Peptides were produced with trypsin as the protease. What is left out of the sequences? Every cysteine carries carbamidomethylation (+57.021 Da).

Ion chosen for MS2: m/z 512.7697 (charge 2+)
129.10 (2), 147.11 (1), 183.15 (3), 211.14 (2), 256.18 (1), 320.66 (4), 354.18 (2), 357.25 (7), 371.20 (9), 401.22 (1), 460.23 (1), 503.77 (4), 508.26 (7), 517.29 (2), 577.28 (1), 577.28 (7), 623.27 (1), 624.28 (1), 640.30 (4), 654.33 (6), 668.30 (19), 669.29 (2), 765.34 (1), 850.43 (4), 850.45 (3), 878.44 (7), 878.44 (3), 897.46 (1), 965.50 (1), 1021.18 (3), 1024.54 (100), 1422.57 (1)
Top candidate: RVDHCPIK
Chance of being right: 0.99
Alternatives: none in contention
Chemical formula: C43H73N15O12S
Matched intensity: 83%
Observed mass: 1023.525 Da
Order taken from the database: R1-V2
Matched peaks:
| m/z | ion |
|---|---|
| 129.10 | y1-H2O |
| 147.11 | y1 |
| 256.18 | b2 |
| 354.18 | b3-NH3 |
| 357.25 | y3 |
| 371.20 | b3 |
| 503.77 | prec-H2O++ |
| 508.26 | b4 |
| 517.29 | y4 |
| 640.30 | a5 |
| 654.33 | y5 |
| 668.30 | b5 |
| 765.34 | b6 |
| 850.43 | y7-H2O |
| 878.44 | b7 |
| 1024.54 | prec |